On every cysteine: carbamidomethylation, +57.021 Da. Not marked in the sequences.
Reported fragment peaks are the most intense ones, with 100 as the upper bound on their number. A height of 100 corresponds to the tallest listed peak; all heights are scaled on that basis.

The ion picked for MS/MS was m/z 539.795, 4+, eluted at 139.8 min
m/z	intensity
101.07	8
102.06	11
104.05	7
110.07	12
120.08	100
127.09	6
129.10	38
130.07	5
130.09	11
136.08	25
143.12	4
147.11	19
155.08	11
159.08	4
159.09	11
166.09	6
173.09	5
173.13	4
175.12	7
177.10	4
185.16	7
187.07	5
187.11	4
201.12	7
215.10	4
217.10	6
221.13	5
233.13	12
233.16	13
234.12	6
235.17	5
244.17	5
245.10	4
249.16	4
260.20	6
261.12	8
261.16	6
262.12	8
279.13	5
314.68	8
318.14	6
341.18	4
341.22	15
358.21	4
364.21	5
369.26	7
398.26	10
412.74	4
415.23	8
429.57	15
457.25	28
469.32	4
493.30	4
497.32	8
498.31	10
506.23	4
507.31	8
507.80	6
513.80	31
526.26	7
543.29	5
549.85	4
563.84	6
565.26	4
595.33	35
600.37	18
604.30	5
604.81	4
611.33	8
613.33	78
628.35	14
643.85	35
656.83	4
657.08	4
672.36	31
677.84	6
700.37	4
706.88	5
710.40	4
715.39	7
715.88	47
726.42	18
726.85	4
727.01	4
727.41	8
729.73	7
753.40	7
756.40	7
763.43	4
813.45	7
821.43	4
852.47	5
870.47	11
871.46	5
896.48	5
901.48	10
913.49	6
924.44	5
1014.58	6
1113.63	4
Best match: RVIEDLSGPYIWVPARER [99%]
Calculated mass: 2155.1538 Da | Backbone bonds with an ion: 12 of 17 | Taxon: Homo sapiens | Neutral mass: 2155.151 Da | Stretches of unproven order: R1-I3, P14-E17
Peak assignments:
m/z 102.06: imm E
m/z 120.08: b2-NH3++
m/z 127.09: internal GP-CO
m/z 136.08: imm Y
m/z 155.08: internal GP
m/z 159.09: imm W
m/z 173.13: internal LS-CO
m/z 175.12: y1
m/z 201.12: internal LS
m/z 233.13: internal PY-CO
m/z 261.12: internal PY
m/z 314.68: y5++
m/z 318.14: internal GPY
m/z 364.21: y6++
m/z 369.26: b3
m/z 429.57: y10+++
m/z 457.25: y7++
m/z 498.31: b4
m/z 513.80: y8++
m/z 595.33: y9++
m/z 611.33: y5-NH3
m/z 613.33: b5
m/z 628.35: y5
m/z 643.85: y10++
m/z 672.36: y11++
m/z 710.40: y6-NH3
m/z 715.88: y12++
m/z 756.40: b13-NH3++
m/z 813.45: b7
m/z 870.47: b8
m/z 896.48: y7-NH3
m/z 913.49: y7
Likely also present: GRIAVGSDADVVIWDPDKLK/4 at m/z 539.29, with y1 147.11, y2 260.20, b5 497.32, y5 600.37, y7 901.48, y9 1113.63

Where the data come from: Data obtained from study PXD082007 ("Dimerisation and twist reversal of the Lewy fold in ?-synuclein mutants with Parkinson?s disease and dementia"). Species: Homo sapiens. Sample conditions: material: brain; extract: sarkosyl-insoluble fraction; method: label-free LC-MS/MS, Q Exactive Plus. The protein sample was treated with trypsin for digestion. The method of fragmentation was HCD.